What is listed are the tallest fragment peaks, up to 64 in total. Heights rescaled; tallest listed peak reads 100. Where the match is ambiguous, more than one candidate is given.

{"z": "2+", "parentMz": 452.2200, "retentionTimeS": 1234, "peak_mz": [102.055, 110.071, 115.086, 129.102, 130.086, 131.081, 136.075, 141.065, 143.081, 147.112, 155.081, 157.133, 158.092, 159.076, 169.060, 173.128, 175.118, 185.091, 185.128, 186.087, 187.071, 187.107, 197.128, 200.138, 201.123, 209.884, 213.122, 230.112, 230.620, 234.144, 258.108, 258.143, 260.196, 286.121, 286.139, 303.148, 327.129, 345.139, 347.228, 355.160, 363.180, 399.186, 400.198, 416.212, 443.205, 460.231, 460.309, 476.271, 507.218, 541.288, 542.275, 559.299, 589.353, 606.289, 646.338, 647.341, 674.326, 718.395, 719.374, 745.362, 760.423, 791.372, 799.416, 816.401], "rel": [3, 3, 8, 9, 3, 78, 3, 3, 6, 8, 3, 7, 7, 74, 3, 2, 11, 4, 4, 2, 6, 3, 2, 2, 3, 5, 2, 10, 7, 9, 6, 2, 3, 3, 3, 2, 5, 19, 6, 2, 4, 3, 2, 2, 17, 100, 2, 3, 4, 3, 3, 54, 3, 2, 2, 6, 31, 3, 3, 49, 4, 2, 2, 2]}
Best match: SAADVPGMR
Match confidence: very strong
Modifications: none
Calculated mass: 902.4280 Da
Mass error: -2.8 ppm
Intensity explained: 79%
Bonds covered: 7 of 8
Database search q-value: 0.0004
Precursor neutral mass: 902.425 Da
Peak labels: y1 175.118, y3 363.180, y4 460.231, y4++ 230.620, y5 559.299, y6 674.326, y7 745.362, y8 816.401, b2 159.076, b3 230.112, b4 345.139, y1-NH3 158.092, y4-NH3 443.205, y5-NH3 542.275, b2-H2O 141.065, b4-H2O 327.129, a2 131.081, int AA-CO 115.086, int AA 143.081, int PG 155.081, int AD 187.071, int VP 197.128, int AAD 258.108, int PGM 286.121, int ADV 286.139

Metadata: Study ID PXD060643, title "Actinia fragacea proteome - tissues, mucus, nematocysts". The sample is from Actinia fragacea. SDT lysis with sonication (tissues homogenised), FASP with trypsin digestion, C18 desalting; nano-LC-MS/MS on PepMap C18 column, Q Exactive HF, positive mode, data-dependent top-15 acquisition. Protease: trypsin. Setup: Q Exactive HF, HCD.